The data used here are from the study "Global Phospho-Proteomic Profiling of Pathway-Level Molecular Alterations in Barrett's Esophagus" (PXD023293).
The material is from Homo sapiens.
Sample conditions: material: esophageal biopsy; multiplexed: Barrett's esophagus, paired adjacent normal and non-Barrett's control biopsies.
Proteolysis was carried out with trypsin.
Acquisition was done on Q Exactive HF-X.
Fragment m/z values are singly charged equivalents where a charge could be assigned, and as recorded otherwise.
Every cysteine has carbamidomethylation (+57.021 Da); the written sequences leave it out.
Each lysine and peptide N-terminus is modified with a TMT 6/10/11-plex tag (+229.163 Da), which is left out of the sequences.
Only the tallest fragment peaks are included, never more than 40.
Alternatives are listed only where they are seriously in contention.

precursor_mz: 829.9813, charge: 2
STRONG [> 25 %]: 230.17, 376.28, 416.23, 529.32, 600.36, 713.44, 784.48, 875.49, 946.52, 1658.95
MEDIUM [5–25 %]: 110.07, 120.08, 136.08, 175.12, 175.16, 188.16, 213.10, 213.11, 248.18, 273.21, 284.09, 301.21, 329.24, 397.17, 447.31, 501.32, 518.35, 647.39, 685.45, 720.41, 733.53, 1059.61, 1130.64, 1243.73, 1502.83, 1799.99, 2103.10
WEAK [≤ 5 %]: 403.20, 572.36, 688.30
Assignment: ADIALAPMEAAK
P(correct): 99%
PTMs: only the fixed ones
Theoretical neutral mass: 1657.9479 Da
Intensity explained: 80%
Cleavages seen: 10 of 11
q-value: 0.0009
Protein: Solute carrier family 25 member 3 (SLC25A3, Q00325)
Species: Homo sapiens
Measured neutral mass: 1657.948 Da
Residues the ladder does not order: P7-M8
Explained peaks:
230.17,whole tag
273.21,a1
301.21,b1
376.28,y1
416.23,b2
447.31,y2
501.32,a3
518.35,y3
529.32,b3
572.36,a4
600.36,b4
647.39,y4
685.45,a5
713.44,b5
784.48,b6
875.49,y6
946.52,y7
1059.61,y8
1130.64,y9
1243.73,y10
1658.95,parent